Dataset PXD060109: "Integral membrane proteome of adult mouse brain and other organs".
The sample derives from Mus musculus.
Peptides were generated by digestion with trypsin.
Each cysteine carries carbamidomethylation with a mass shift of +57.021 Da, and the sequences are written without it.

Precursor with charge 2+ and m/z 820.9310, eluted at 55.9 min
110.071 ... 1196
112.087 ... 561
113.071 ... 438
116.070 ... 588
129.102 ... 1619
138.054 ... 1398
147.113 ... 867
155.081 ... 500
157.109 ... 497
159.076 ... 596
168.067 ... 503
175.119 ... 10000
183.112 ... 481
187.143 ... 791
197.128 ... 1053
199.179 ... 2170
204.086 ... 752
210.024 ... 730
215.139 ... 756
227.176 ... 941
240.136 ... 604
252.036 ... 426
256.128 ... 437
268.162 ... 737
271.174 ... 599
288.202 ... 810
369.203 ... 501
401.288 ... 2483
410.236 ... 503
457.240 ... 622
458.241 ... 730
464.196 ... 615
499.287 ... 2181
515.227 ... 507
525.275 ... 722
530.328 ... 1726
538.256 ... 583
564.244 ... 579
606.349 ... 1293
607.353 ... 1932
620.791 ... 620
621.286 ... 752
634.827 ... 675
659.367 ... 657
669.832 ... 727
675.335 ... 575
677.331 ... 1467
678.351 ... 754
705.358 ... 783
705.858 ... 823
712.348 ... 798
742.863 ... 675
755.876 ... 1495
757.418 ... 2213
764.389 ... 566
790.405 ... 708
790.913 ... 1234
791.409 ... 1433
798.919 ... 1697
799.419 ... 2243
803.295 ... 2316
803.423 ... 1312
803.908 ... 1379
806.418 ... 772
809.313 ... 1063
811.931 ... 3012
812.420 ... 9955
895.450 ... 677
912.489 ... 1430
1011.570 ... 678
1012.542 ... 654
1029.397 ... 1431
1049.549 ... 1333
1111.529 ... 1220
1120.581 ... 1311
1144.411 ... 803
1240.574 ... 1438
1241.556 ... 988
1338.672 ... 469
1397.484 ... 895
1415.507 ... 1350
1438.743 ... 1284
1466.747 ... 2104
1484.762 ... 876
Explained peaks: 175.119 = y1 +R, 288.202 = y2 +L, 401.288 = y3 +L, 530.328 = y4 +E, 659.367 = y5 +E, 634.827 = y10^2, 678.351 = y11^2 +S, 764.389 = y13^2 +TA, 215.139 = b2 +IT, 712.348 = b7, 1111.529 = b10 +NRE, 1240.574 = b11 +E, 620.791 = b11^2, 677.331 = b12^2 +L, 1466.747 = b13 +L, 157.109 = y1-H2O, 271.174 = y2-NH3, 912.489 = y7-NH3, 1049.549 = y8-NH3, 525.275 = y8-NH3^2, 1120.581 = y9-NH3, 1338.672 = y11-NH3, 669.832 = y11-NH3^2, 705.358 = y12-NH3^2, 755.876 = y13-NH3^2, 197.128 = b2-H2O, 268.162 = b3-H2O, 187.143 = a2, 1438.743 = a13, 811.931 = precursor-H2O^2, 812.420 = precursor-NH3^2, 159.076 = internal-AS, 199.179 = internal-LL-CO, 227.176 = internal-LL, 110.071 = H immonium, 112.087 = R-NH3 immonium, 705.858 = y12-NH3^2+i
Interpretation: ITASMAHNREELLR
Assignment confidence: 0.99
Modifications: none
Chemical formula: C68H117N23O22S
Mass error: +0.6 ppm
Precursor neutral mass: 1639.847 Da
Residues the ladder does not order: M5-H7, N8-R9